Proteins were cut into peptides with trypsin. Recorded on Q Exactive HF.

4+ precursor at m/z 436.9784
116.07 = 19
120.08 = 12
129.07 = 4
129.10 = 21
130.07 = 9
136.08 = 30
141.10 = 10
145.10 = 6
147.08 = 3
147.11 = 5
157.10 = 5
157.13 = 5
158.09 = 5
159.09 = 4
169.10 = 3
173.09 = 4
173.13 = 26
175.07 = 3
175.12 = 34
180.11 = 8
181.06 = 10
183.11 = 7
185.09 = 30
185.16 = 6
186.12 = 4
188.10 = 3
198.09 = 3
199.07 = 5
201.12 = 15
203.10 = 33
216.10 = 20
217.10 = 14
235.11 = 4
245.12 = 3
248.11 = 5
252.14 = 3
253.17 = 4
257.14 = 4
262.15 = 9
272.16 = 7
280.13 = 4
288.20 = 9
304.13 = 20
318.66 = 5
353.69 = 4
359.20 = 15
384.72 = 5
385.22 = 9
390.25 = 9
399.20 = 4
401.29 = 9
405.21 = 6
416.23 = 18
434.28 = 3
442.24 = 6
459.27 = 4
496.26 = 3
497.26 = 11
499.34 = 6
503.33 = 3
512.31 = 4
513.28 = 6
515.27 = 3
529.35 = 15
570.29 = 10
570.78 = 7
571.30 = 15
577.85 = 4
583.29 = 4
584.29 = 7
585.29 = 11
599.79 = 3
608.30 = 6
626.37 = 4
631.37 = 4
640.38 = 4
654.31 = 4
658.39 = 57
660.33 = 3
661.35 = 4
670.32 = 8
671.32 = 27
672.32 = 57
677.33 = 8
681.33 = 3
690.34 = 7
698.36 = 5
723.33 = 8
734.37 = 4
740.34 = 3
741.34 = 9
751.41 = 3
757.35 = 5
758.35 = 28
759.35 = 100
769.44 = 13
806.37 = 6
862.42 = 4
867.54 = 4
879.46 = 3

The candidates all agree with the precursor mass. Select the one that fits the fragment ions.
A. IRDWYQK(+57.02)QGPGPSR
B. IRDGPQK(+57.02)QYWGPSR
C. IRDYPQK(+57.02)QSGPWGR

Option A, IRDWYQK(+57.02)QGPGPSR.

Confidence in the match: 0.90
Fragment assignments:
175.12,y1
262.15,y2
359.20,y3
180.11,y3^2
416.23,y4
513.28,y5
257.14,y5^2
698.36,y7
442.24,y8^2
385.22,b3
571.30,b4
734.37,b5
862.42,b6
158.09,y1-NH3
245.12,y2-NH3
399.20,y4-NH3
496.26,y5-NH3
681.33,y7-NH3
497.26,y9-H2O^2
672.32,y11-NH3^2
253.17,b2-NH3
515.27,b7-H2O^2
608.30,b9-NH3^2
252.14,int. PGP
136.08,immonium Y
159.09,immonium W